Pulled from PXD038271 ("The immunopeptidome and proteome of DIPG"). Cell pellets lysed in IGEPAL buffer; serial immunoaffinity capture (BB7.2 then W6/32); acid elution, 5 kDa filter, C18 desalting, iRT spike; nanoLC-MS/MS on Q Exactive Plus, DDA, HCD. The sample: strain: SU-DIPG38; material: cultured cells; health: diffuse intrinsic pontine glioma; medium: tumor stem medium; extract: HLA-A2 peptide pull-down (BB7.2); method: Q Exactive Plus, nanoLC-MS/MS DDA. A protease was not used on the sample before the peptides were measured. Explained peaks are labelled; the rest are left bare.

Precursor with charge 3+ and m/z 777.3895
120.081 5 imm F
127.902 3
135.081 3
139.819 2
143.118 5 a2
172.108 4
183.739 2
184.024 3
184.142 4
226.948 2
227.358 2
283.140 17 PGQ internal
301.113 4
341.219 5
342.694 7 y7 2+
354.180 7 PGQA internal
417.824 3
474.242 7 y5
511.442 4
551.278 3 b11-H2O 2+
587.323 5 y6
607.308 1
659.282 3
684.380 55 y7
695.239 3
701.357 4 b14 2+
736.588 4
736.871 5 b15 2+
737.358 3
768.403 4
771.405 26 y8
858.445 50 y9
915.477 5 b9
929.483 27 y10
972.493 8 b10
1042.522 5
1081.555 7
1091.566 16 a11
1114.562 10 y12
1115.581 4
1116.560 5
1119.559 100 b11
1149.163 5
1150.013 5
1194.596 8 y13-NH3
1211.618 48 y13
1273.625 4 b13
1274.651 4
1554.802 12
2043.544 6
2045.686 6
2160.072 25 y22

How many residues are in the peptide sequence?
It contains 24 residues.

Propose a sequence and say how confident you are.
VASGPFREAGFPGQASSPLGRANG
P(correct): 0.99

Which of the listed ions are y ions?
y5, y6, y7, y8, y9, y10, y12, y13 and y22.

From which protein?
Atypical kinase COQ8A, mitochondrial (COQ8A, Q8NI60), residues 120 to 143.

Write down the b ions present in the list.
b9, b10, b11, b13, b14 and b15.

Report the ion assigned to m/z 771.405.
mz=771.405; ion=y8; description=the last 8 residues (SPLGRANG), charge 1+